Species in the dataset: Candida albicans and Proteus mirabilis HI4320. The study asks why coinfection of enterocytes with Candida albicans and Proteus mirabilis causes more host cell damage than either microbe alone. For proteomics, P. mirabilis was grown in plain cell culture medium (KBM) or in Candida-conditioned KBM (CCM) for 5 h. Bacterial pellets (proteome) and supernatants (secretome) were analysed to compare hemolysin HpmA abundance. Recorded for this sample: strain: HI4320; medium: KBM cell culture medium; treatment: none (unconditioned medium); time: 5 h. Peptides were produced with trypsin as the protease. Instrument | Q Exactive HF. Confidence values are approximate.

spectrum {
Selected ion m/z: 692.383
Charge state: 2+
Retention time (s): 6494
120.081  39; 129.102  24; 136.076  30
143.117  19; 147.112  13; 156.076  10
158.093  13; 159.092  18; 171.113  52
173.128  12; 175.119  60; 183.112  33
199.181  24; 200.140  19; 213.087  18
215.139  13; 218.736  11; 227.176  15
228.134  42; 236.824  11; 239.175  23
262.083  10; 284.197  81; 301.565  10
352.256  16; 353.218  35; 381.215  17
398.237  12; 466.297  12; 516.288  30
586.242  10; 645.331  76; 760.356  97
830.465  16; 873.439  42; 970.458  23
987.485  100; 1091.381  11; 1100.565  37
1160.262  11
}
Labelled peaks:
m/z 143.117: a(2)+
m/z 158.093: y(1)-NH3+
m/z 171.113: b(2)+
m/z 175.119: y(1)+
m/z 199.181: int(LL-CO)
m/z 200.140: int(LN-CO)
m/z 227.176: int(LL)
m/z 228.134: int(LN)
m/z 284.197: b(3)+
m/z 398.237: int(GLLN)
m/z 516.288: y(4)+
m/z 645.331: y(5)+
m/z 760.356: y(6)+
m/z 873.439: y(7)+
m/z 970.458: y(8)-NH3+
m/z 987.485: y(8)+
m/z 1100.565: y(9)+
Possible identities:
* LGLLNIDENNLR | very high
Elemental formula: C59H102N18O20
Backbone bonds with an ion: 8 of 11
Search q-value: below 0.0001
Protein match: Esterase (yafA, B4EUU8)
Order taken from the database: L1-G2, N9-L11